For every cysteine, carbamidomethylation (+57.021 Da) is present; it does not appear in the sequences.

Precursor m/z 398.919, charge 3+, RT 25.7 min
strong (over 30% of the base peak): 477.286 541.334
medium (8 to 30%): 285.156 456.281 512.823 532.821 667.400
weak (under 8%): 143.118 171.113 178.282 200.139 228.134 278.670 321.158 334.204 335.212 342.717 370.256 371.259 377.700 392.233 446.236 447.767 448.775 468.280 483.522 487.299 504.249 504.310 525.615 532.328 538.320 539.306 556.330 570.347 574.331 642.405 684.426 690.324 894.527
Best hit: IGLNLPAGRRK 90%
Modified residues: none
Elemental formula: C52H95N19O13
Calculated monoisotopic mass: 1193.7357 Da
Matched intensity: 67%
Bond coverage: 4 of 10
Precursor neutral mass: 1193.735 Da
Matched peaks:
- 143.118: a2
- 171.113: b2
- 200.139: int LN-CO
- 228.134: int LN
- 285.156: int GLN
- 334.204: y6-NH3²⁺
- 342.717: y6²⁺
- 447.767: y8-NH3²⁺
- 456.281: y8²⁺
- 504.310: y9-NH3²⁺
- 512.823: y9²⁺
- 532.821: y10-NH3²⁺
- 538.320: int PAGRR
- 541.334: y10²⁺
- 570.347: y5-NH3
- 667.400: y6-NH3
- 684.426: y6
- 894.527: y8-NH3

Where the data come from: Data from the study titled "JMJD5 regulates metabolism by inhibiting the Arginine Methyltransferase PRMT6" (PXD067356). The study's record names Homo sapiens and Mus musculus. Conditions of this sample: genotype: JMJD5 catalytically dead mutant. Proteolysis was carried out with trypsin. Fragmentation was carried out by HCD, with Orbitrap Fusion Lumos as the instrument.